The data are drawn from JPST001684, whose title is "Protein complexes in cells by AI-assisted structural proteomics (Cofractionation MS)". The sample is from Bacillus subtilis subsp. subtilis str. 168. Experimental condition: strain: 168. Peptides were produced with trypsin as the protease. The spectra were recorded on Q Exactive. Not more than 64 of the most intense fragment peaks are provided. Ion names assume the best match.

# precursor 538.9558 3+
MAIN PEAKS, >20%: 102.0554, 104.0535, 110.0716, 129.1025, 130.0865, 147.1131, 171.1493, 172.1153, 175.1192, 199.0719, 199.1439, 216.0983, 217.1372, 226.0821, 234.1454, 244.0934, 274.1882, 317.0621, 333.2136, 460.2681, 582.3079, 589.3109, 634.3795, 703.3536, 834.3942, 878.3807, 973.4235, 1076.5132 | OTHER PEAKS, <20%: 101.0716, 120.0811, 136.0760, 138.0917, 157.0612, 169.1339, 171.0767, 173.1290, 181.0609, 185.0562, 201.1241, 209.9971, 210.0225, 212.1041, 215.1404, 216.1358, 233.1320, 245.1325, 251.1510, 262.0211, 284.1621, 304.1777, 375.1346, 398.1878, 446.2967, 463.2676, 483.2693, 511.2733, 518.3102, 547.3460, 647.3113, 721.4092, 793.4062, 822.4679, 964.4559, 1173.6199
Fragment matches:
147.1131: y1 +K
234.1454: y2 +S
333.2136: y3 +V
446.2967: y4 +I
547.3460: y5 +T
634.3795: y6 +S
721.4092: y7 +S
822.4679: y8 +T
398.1878: b3 +M(ox)IH
511.2733: b4 +L
582.3079: b5 +A
793.4062: b7 +PN
129.1025: y1-H2O
130.0865: y1-NH3
216.1358: y2-H2O
215.1404: y4-NH3++
518.3102: b5-CH4SO
964.4559: b9-NH3
233.1320: a2
104.0535: Imm-M
110.0716: Imm-H
Top candidate: M(ox)IHLAPNTSSTIVSK 95%
Precursor mass error: +0.5 ppm
Share of listed intensity explained: 29%
Backbone bonds with an ion: 11 of 14
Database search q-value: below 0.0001
Protein match: Iron-sulfur cluster assembly protein SufB (sufB, O32162)
Organism: Bacillus subtilis
Neutral mass: 1613.846 Da
Residues the ladder does not order: M1-H3, P6-N7